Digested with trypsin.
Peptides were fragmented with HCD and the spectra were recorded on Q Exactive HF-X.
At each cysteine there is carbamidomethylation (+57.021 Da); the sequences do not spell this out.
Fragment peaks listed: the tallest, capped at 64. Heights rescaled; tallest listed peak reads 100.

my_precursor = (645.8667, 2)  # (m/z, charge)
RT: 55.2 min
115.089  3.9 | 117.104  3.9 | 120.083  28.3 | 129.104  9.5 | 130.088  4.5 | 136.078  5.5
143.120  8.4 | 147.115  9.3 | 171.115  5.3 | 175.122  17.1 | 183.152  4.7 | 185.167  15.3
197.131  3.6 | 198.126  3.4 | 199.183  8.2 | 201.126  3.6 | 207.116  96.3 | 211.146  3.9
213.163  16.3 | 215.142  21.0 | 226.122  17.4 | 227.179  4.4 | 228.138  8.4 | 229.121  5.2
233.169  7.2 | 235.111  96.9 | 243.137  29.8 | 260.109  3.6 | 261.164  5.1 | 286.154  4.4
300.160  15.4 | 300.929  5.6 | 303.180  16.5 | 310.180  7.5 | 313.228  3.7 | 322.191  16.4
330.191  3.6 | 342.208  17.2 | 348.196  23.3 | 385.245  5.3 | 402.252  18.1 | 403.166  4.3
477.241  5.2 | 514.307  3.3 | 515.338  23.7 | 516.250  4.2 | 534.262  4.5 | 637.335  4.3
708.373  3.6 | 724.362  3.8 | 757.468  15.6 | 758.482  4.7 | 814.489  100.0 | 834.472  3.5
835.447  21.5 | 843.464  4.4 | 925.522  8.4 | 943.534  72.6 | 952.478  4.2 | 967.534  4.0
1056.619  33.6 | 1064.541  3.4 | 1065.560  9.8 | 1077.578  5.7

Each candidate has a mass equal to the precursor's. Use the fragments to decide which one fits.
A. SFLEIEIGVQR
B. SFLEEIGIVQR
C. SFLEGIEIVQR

SFLEGIEIVQR, candidate C. Per candidate, the matched b and y ions number 9 for A, 10 for B and 12 for C.

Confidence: 0.99
Explained peaks: 120.083 = immonium F, 143.120 = GI-CO internal, 171.115 = GI internal, 175.122 = y1, 185.167 = IV-CO internal, 207.116 = a2, 213.163 = IV internal, 215.142 = LE-CO internal, 228.138 = VQ internal, 233.169 = FL-CO internal, 235.111 = b2, 243.137 = LE internal, 261.164 = FL internal, 286.154 = y2-NH3, 300.160 = LEG internal, 303.180 = y2, 342.208 = EIV internal, 348.196 = b3, 402.252 = y3, 477.241 = b4, 515.338 = y4, 516.250 = b5-H2O, 534.262 = b5, 757.468 = y6, 814.489 = y7, 925.522 = y8-H2O, 943.534 = y8, 1056.619 = y9